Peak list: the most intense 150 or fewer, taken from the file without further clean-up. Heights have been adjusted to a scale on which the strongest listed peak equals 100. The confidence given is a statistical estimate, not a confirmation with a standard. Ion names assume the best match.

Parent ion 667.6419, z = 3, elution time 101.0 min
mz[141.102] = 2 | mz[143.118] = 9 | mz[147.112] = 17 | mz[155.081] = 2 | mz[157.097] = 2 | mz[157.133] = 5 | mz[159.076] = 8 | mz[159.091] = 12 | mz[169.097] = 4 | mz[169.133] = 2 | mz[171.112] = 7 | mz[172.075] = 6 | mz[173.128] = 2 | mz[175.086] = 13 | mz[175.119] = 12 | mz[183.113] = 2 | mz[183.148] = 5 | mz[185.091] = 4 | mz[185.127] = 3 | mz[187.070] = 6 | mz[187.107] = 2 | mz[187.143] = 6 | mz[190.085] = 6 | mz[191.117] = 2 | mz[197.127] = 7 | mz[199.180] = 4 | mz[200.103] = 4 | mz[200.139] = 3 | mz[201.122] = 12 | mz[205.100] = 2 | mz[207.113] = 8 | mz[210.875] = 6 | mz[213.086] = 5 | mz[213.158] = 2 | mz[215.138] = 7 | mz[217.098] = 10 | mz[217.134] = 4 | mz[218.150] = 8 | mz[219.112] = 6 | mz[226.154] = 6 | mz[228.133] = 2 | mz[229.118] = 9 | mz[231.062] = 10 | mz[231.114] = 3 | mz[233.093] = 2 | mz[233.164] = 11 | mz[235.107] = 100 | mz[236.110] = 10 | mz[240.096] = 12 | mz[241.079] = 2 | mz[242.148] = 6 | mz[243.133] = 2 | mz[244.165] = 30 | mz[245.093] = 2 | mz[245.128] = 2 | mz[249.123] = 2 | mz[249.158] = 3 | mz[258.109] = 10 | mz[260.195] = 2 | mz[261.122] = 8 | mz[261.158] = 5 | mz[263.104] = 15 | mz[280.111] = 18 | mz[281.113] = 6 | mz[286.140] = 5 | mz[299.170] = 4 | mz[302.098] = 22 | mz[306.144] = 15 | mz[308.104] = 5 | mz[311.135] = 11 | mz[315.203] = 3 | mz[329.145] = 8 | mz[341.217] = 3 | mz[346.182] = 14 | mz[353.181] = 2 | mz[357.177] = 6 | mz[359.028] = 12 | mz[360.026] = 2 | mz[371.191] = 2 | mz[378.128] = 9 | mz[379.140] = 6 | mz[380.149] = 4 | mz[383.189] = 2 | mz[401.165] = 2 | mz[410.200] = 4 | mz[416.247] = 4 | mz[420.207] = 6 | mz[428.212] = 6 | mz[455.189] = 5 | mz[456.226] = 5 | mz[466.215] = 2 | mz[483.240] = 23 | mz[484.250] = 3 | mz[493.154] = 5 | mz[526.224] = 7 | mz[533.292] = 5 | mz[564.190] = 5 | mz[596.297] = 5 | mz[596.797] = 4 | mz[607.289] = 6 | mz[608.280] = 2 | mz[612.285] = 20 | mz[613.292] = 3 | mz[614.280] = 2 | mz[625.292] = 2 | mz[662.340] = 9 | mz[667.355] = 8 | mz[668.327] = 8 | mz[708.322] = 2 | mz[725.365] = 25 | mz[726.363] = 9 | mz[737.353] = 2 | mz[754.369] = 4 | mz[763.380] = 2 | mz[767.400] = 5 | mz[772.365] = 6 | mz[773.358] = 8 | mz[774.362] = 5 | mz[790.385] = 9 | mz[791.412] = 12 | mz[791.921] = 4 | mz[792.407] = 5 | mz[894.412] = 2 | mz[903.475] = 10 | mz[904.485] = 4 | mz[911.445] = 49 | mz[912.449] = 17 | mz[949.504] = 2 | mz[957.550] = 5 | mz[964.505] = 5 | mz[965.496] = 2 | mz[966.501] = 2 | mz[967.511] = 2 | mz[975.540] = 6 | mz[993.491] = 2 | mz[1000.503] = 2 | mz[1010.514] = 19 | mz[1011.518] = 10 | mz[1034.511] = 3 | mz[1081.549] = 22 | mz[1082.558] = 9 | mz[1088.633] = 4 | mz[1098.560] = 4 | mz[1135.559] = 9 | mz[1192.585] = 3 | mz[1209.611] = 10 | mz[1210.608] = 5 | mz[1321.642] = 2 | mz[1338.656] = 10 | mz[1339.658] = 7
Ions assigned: y1 +R at 175.119 | y3 +GN at 346.182 | y4 +H at 483.240 | y5 +E at 612.285 | y6 +L at 725.365 | y7 +W at 911.445 | y7++ at 456.226 | y8 +V at 1010.514 | y9 +A at 1081.549 | y10 +Q at 1209.611 | y11 +E at 1338.656 | b2 +DF at 263.104 | b3 +D at 378.128 | b4 +D at 493.154 | b5 +A at 564.190 | y4-NH3 at 466.215 | y7-NH3 at 894.412 | y8-NH3 at 993.491 | y10-NH3 at 1192.585 | y10-H2O++ at 596.297 | b2-H2O at 245.093 | a2 at 235.107 | int. DAV at 286.140 | int. QAV at 299.170 | int. DDA at 302.098 | int. EQA-H2O at 311.135 | int. EQA at 329.145 | int. VEQ at 357.177 | int. DDAV at 401.165 | int. AVEQ at 428.212 | immonium W at 159.091 | a2 isotope at 236.110 | y10-H2O++ isotope at 596.797 | y5 isotope at 613.292 | y6 isotope at 726.363 | y7 isotope at 912.449 | y8 isotope at 1011.518 | y9 isotope at 1082.558 | y10 isotope at 1210.608 | y11 isotope at 1339.658
Likeliest peptide: DFDDAVEQAVWLEHGNR
Probability correct: 99%
Mods: none; Elemental formula: C87H125N25O30; Calculated mass: 1999.9024 Da; Matched intensity: 45%; Cleavages seen: 14 of 16

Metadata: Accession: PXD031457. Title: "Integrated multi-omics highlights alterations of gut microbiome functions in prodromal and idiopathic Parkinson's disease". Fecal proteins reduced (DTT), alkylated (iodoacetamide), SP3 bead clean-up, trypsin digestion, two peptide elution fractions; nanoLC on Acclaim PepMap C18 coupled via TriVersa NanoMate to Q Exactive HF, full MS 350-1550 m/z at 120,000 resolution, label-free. Recorded for this sample: organism: human gut metagenome; material: feces. The proteins underwent trypsin digestion. Note that the instrument was Q Exactive HF.